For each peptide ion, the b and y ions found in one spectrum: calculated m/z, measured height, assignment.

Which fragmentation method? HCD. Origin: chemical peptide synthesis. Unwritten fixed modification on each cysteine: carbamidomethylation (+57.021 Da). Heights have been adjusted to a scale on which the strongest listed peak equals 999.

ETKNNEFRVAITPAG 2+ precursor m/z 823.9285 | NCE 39
{147.076, 57} y2|{244.129, 999} y3|{345.177, 122} y4|{473.235, 39} b4|{784.468, 49} y8|
{931.536, 102} y9|{1019.490, 50} b8|{1060.579, 62} y10|{1174.621, 98} y11|{1189.596, 86} b10|
{1288.664, 161} y12|{1302.680, 31} b11|{1403.728, 63} b12

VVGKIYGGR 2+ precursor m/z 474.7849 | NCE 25
{175.119, 26} y1|{199.144, 315} b2|{232.140, 10} y2|{256.166, 46} b3|{289.162, 84} y3|
{347.206, 99} y6++|{375.716, 999} y7++|{384.261, 105} b4|{425.251, 575} y8++|{452.225, 460} y4|
{497.345, 162} b5|{565.309, 640} y5|{660.408, 31} b6|{693.404, 61} y6|{717.429, 8} b7|
{750.426, 994} y7|{774.451, 5} b8|{849.494, 41} y8

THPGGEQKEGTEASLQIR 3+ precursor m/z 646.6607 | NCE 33
{175.119, 50} y1|{239.114, 628} b2|{288.203, 18} y2|{336.167, 8} b3|{416.262, 32} y3|
{529.346, 27} y4|{579.252, 9} b6|{616.378, 70} y5|{680.365, 17} y12++|{687.415, 104} y6|
{707.311, 23} b7|{773.397, 44} y14++|{801.908, 97} y15++|{816.457, 83} y7|{850.434, 999} y16++|
{917.505, 54} y8|{974.527, 233} y9|{1103.569, 177} y10|{1231.664, 62} y11|{1359.723, 26} y12

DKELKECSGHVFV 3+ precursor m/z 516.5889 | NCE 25
{118.086, 137} y1|{244.129, 63} b2|{265.155, 513} y2|{364.223, 24} y3|{373.172, 65} b3|
{531.755, 45} y9++|{588.298, 106} y10++|{592.772, 843} b10++|{642.306, 999} b11++|{652.819, 254} y11++|
{715.840, 169} b12++

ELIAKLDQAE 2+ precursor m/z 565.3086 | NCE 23
{148.060, 843} y1|{219.098, 639} y2|{243.134, 778} b2|{347.156, 61} y3|{356.218, 155} b3|
{387.703, 8} y7++|{427.255, 50} b4|{444.245, 207} y8++|{456.263, 41} b8++|{462.183, 64} y4|
{491.782, 55} b9++|{500.787, 21} y9++|{555.350, 22} b5|{575.267, 95} y5|{668.434, 40} b6|
{703.362, 346} y6|{774.399, 999} y7|{783.461, 63} b7|{887.483, 951} y8|{911.520, 174} b8|
{982.557, 142} b9|{1000.567, 20} y9

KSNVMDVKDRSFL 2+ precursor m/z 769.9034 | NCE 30
{132.102, 17} y1|{216.134, 102} b2|{279.170, 28} y2|{330.177, 138} b3|{429.246, 275} b4|
{432.751, 32} y7++|{490.264, 25} y8++|{522.303, 408} y4|{555.784, 85} y9++|{560.286, 158} b5|
{587.306, 151} b10++|{605.318, 54} y10++|{630.822, 84} b11++|{637.330, 303} y5|{662.340, 347} y11++|
{675.313, 395} b6|{704.356, 474} b12++|{705.856, 713} y12++|{765.425, 500} y6|{774.381, 160} b7|
{864.494, 676} y7|{902.476, 62} b8|{979.521, 642} y8|{1017.503, 114} b9|{1110.561, 999} y9|
{1209.630, 204} y10|{1323.673, 142} y11|{1410.705, 225} y12

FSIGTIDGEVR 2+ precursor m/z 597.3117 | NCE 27
{175.119, 48} y1|{235.108, 401} b2|{274.187, 106} y2|{344.685, 14} y6++|{348.192, 20} b3|
{395.209, 28} y7++|{403.230, 12} y3|{405.213, 51} b4|{423.719, 9} y8++|{460.251, 236} y4|
{480.261, 214} y9++|{506.261, 25} b5|{523.777, 25} y10++|{575.278, 392} y5|{619.345, 7} b6|
{688.362, 303} y6|{734.372, 8} b7|{789.410, 251} y7|{846.432, 999} y8|{920.436, 2} b9|
{959.516, 245} y9|{1046.548, 100} y10

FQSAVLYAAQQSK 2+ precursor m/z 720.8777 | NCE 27
{147.113, 22} y1|{234.145, 56} y2|{276.134, 723} b2|{362.203, 86} y3|{363.166, 153} b3|
{434.203, 120} b4|{490.262, 98} y4|{533.272, 107} b5|{561.299, 226} y5|{632.336, 384} y6|
{646.356, 59} b6|{647.344, 38} y12++|{795.400, 648} y7|{809.419, 26} b7|{880.456, 15} b8|
{908.484, 849} y8|{951.493, 16} b9|{1007.552, 401} y9|{1078.589, 203} y10|{1165.621, 999} y11|
{1207.611, 8} b11|{1294.643, 8} b12

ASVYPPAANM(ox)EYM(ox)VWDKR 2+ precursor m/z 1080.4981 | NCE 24
{175.119, 26} y1|{258.145, 43} b3|{303.214, 80} y2|{418.241, 11} y3|{421.208, 33} b4|
{518.261, 27} b5|{604.320, 18} y4|{686.351, 15} b7|{757.388, 16} b8|{821.871, 11} y13++|
{870.398, 999} y14++|{951.929, 135} y15++|{1001.464, 29} y16++|{1013.487, 16} y7|{1018.466, 17} b10|
{1044.979, 12} y17++|{1403.608, 25} y10|{1474.645, 16} y11|{1642.735, 31} y13|{1739.788, 145} y14|
{1857.782, 13} b16

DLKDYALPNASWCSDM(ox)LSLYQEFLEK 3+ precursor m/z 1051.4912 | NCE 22
{147.113, 78} y1|{276.155, 125} y2|{357.213, 21} b3|{389.239, 127} y3|{472.240, 55} b4|
{536.308, 106} y4|{551.282, 46} b10++|{635.304, 68} b5|{665.350, 109} y5|{706.341, 177} b6|
{708.858, 31} y11++|{767.853, 31} b13++|{793.409, 169} y6|{809.887, 34} y13++|{819.425, 999} b7|
{889.902, 79} y14++|{916.477, 32} b8|{942.401, 46} b16++|{956.472, 320} y7|{982.942, 85} y15++|
{998.943, 77} b17++|{1026.458, 63} y16++|{1030.520, 212} b9|{1069.556, 161} y8|{1099.001, 25} b19++|
{1101.557, 123} b10|{1156.589, 323} y9|{1167.525, 661} y19++|{1188.589, 71} b11|{1224.067, 80} y20++|
{1269.672, 81} y10|{1416.708, 34} y11|{1531.735, 29} y12|{1618.767, 70} y13

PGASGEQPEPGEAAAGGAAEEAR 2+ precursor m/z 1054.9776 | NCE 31
{155.081, 126} b2|{175.119, 149} y1|{226.119, 134} b3|{246.156, 397} y2|{313.151, 72} b4|
{370.172, 340} b5|{375.199, 304} y3|{499.215, 190} b6|{504.241, 147} y4|{575.278, 309} y5|
{627.273, 418} b7|{628.797, 93} y14++|{646.315, 144} y6|{703.337, 260} y7|{760.358, 737} y8|
{831.396, 844} y9|{853.369, 207} b9|{902.433, 739} y10|{973.470, 667} y11|{1102.512, 171} y12|
{1136.485, 88} b12|{1207.523, 112} b13|{1256.587, 655} y14|{1278.560, 104} b14|{1349.597, 112} b15|
{1482.682, 999} y16|{1739.783, 272} y18